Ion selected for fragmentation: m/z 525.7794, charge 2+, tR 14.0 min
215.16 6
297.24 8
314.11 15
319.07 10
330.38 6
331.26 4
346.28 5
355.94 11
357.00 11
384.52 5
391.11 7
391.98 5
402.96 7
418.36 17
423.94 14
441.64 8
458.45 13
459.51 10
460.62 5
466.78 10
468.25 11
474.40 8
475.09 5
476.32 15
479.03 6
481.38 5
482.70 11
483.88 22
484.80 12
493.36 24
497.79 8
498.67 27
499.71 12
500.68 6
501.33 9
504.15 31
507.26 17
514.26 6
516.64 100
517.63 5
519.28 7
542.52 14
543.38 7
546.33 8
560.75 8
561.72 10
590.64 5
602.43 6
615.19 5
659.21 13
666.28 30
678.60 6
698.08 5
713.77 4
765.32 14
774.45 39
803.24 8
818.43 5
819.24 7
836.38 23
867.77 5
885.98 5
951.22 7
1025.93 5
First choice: VDAVM(ox)TVATK
Assignment confidence: 0.99
Alternative assignments: none
Modifications: oxidation on M5; Calculated monoisotopic mass: 1049.5427 Da; Error: +1.5 ppm; Matched intensity: 35%; Backbone bonds with an ion: 7 of 9; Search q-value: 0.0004; Taxon: Trichococcus patagoniensis
Fragment assignments: 215.16 [b(2)], 319.07 [y(3)], 476.32 [y(9)++], 501.33 [y(5)-H2O], 504.15 [a(5)], 514.26 [b(5)-H2O], 516.64 [p-H2O++], 519.28 [y(5)], 615.19 [b(6)-H2O], 666.28 [y(6)], 765.32 [y(7)], 803.24 [b(8)], 818.43 [y(8)-H2O], 836.38 [y(8)]

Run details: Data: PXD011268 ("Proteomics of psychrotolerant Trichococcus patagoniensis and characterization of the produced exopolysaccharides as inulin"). Taxonomy: Trichococcus patagoniensis. The study examines cold adaptation in the psychrotolerant bacterium Trichococcus patagoniensis, which grows best at 30 °C but can grow below 0 °C and produces exopolysaccharide in the cold. Proteomes of cells grown at 0 °C and 30 °C were compared in quadruplicate cultures. Each sample was split into 4 gel slices, and the exopolysaccharide was characterised. Sample conditions: strain: DSM 18806T; material: cells; treatment: growth at 30 °C; extract: French press lysate, in-gel tryptic digest; fraction: gel slice c. The proteins underwent trypsin digestion. Instrument: LTQ Orbitrap (fragmentation by CID). Fragment masses are of low resolution, good to about 0.5 m/z.